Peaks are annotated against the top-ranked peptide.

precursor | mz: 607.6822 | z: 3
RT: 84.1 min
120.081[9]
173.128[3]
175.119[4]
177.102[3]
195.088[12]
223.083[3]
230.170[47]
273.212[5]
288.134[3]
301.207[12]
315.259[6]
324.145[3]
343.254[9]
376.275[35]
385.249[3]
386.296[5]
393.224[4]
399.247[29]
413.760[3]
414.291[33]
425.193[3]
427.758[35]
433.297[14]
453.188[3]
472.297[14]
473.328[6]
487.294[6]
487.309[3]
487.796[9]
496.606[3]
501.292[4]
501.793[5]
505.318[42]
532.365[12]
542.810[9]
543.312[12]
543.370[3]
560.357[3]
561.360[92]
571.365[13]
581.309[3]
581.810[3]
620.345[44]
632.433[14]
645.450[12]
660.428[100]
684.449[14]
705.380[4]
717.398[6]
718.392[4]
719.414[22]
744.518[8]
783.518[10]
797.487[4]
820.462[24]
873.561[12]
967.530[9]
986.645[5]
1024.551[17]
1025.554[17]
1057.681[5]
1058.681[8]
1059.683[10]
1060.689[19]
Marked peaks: y1 = 376.275 | y2 = 505.318 | y3 = 620.345 | y4 = 719.414 | y5 = 820.462 | y6 = 967.530 | y7 = 1024.551 | y8 2+ = 581.309 | b1 = 301.207 | b2 = 414.291 | b3 = 561.360 | b4 = 660.428 | b5 = 797.487 | b5 2+ = 399.247 | b6 2+ = 427.758 | b7 2+ = 501.292 | y2-H2O = 487.309 | b8-H2O 2+ = 542.810 | a1 = 273.212 | a2 = 386.296 | a4 = 632.433 | int(HG) = 195.088 | immonium F = 120.081 | intact tag = 230.170 | b7 2+ M+1 = 501.793 | y8 2+ M+1 = 581.810 | y7 M+1 = 1025.554
Proposed sequence: (tmt)-ALFVHGFTVDEK(tmt), probability 99%
Chemical formula: C80[13C]8H135N17[15N]2O22
Calculated mass: 1820.0238 Da
Precursor mass error: +0.5 ppm
Backbone bonds with an ion: 11 of 11
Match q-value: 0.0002
Order not fixed by the main ion series: none

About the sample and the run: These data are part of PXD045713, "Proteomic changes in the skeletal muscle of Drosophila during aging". Source organism: Drosophila melanogaster. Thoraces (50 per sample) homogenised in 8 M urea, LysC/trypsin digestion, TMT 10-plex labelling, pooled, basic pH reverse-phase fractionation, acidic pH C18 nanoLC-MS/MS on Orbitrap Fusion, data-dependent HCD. Experimental condition: run type: fraction series; strain: w1118; material: thorax (skeletal muscle), male; mixed conditions: age 1 week and 8 weeks; fraction: 9. Enzyme: trypsin. The instrument in this experiment was Orbitrap Fusion; ions were fragmented by HCD.